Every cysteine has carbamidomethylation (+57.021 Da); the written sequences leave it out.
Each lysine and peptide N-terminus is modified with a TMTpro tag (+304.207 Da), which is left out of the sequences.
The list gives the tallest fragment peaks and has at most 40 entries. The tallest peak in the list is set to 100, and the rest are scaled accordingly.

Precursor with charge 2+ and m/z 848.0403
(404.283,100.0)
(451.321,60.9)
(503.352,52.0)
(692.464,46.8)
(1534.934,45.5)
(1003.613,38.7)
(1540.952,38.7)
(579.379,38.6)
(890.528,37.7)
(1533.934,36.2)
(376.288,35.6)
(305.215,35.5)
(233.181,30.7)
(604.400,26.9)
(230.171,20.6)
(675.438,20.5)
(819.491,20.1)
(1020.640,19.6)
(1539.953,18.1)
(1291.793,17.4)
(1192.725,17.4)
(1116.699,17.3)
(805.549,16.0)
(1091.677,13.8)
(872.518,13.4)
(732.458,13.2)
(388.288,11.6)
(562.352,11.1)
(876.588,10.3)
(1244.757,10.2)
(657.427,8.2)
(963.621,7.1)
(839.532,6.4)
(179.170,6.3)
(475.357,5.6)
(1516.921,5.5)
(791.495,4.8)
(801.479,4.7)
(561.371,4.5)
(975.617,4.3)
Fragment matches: [(404.283, "b1"), (451.321, "y1"), (503.352, "b2"), (692.464, "y3"), (1003.613, "b8"), (579.379, "y2"), (890.528, "b7"), (376.288, "a1"), (305.215, "intact tag"), (604.400, "b3"), (675.438, "b4"), (819.491, "b6"), (1020.640, "y7"), (1291.793, "y10"), (1192.725, "y9"), (1116.699, "b9"), (805.549, "y4"), (1091.677, "y8"), (872.518, "b7-H2O"), (732.458, "b5"), (562.352, "y2-NH3"), (876.588, "y5"), (1244.757, "b10"), (657.427, "b4-H2O"), (963.621, "y6"), (839.532, "parent-NH3++"), (475.357, "a2"), (791.495, "a6"), (801.479, "b6-H2O"), (561.371, "y2-H2O"), (975.617, "a8")]
Call: VVTAGSAILQK
Posterior probability: 0.99
Lower-ranked matches: none
Molecular formula: C64[13C]14H137N15[15N]4O21
Calculated mass: 1694.0588 Da
Precursor mass error: +4.3 ppm
Matched intensity: 77%
Bonds covered: 10 of 10
Protein: Protein virilizer homolog (VIRMA, Q69YN4)
Residues: 546-556
Taxon: Homo sapiens
Precursor neutral mass: 1694.066 Da
Order not fixed by the main ion series: none

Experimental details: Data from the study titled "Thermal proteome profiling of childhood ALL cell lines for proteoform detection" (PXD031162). The origin of the sample is Homo sapiens. Conditions of this sample: material: cells; health: childhood B cell precursor acute lymphoblastic leukemia; extract: soluble protein after heat treatment; fraction: 56. Proteolysis: trypsin. Acquisition: HCD on Q Exactive HF.